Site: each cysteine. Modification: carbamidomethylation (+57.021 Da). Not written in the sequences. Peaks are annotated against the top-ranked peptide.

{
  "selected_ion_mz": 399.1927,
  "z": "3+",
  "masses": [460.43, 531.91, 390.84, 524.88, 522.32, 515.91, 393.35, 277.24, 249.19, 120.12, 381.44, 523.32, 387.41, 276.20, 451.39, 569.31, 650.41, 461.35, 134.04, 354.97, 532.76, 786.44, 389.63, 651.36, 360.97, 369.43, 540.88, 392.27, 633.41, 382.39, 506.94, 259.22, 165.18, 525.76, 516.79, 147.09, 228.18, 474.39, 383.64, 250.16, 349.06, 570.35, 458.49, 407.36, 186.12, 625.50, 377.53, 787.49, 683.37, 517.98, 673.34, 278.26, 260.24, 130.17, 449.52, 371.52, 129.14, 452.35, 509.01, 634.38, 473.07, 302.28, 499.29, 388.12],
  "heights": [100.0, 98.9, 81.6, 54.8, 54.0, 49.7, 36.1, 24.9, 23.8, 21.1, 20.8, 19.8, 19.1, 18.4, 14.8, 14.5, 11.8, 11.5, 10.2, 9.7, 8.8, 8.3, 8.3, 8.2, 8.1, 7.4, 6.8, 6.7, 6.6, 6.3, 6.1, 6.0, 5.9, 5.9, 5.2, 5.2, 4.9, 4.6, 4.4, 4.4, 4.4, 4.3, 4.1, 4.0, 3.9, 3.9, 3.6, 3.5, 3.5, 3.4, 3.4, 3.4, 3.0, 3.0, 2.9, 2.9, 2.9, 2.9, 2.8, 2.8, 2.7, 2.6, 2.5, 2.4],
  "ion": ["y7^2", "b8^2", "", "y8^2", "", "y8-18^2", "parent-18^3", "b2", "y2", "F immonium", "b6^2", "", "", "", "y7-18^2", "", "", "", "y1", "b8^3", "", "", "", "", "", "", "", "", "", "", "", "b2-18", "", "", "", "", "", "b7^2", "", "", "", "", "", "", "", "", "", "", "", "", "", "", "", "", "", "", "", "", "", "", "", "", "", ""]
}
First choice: FEIKKDWDD
Reliability: confident
PTMs: none
Elemental formula: C55H78N12O18
Backbone bonds with an ion: 5 of 8
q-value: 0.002
Precursor neutral mass: 1194.556 Da
Residues whose order the peaks leave open: I3-D6

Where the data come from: The specimen is from Magallana gigas. Experimental condition: material: gill mitochondria; extract: phosphoprotein-enriched mitochondrial proteins. Proteolysis: trypsin. Low-resolution MS/MS; allow 0.5 m/z on fragment masses.